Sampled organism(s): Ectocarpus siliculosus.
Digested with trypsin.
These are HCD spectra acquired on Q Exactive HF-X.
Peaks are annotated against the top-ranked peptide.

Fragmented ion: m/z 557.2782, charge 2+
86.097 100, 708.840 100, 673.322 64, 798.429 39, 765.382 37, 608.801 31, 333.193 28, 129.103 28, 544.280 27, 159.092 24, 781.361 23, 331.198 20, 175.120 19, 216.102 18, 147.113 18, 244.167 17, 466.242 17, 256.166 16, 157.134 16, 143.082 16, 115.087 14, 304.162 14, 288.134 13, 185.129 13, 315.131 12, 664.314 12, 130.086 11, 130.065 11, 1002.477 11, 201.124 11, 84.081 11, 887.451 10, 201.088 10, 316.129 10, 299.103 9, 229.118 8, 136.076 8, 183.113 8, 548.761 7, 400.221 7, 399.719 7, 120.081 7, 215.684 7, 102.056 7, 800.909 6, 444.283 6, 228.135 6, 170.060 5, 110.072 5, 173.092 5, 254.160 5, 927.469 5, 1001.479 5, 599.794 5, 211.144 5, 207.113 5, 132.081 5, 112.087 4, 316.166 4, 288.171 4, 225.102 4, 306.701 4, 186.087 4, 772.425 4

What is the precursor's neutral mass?
The m/z less the proton mass (1.00728), all multiplied by 2, is 1112.542 Da.

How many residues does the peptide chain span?
A total of 8 residues.

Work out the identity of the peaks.
y1 at 147.113; y2 at 333.193; y6 at 798.429; y6++ at 399.719; y7 at 927.469; b2 at 316.129; b6 at 781.361; y1-H2O at 129.103; y1-NH3 at 130.086; y2-NH3 at 316.166; a2 at 288.134; precursor-NH3++ at 548.761; Imm-K-NH3 at 84.081; Imm-E at 102.056; Imm-R-NH3 at 112.087; Imm-W at 159.092; y6++ 13C at 400.221

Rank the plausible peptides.
WEPRPDWK (confidence 0.95)

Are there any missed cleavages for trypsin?
None were missed.

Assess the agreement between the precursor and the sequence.
Calc. m/z 557.2774, error +1.4 ppm.